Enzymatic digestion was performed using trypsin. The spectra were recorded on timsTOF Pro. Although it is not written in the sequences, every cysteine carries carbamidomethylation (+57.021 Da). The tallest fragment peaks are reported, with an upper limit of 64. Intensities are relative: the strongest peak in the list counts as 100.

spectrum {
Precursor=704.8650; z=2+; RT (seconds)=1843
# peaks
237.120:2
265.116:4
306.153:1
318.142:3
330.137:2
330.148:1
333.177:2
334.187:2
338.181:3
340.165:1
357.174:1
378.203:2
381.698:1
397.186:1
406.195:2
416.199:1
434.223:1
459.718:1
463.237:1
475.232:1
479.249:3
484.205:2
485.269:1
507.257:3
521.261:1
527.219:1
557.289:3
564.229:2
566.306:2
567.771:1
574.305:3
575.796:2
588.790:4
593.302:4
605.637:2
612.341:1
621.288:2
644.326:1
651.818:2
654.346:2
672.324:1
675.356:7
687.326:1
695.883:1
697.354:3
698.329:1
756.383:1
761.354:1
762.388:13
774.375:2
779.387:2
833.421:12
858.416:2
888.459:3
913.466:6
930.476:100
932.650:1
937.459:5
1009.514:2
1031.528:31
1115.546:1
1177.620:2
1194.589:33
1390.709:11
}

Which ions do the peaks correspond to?
338.181 -> y2 | 574.305 -> y4 | 675.356 -> y5 | 762.388 -> y6 | 381.698 -> y6^2 | 833.421 -> y7 | 930.476 -> y8 | 1031.528 -> y9 | 1194.589 -> y10 | 654.346 -> y11^2 | 378.203 -> b3 | 479.249 -> b4 | 557.289 -> y4-17 | 507.257 -> y9-18^2 | 588.790 -> y10-18^2 | 265.116 -> internal YT | 357.174 -> internal TPAS | 593.302 -> internal PASTVH

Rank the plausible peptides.
TIYTPASTVHYR (very strong, 99%)

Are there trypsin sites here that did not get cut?
Missed sites: 0.